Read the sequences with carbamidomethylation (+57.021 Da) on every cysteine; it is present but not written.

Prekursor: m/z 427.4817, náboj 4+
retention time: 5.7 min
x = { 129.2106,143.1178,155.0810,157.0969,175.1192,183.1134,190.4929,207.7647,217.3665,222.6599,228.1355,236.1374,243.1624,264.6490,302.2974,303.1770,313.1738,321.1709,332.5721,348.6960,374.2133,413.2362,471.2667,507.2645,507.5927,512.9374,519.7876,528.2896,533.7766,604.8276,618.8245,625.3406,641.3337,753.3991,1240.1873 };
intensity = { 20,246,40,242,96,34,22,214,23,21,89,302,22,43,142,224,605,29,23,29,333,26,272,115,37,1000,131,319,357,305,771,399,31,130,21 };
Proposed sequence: unknown

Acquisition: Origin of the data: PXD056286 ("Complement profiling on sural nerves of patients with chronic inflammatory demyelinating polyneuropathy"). organism=Homo sapiens. Recorded for this sample: material: sural nerve. Cleavage enzyme: trypsin. Mass spectrometer Q Exactive HF, fragmentation HCD.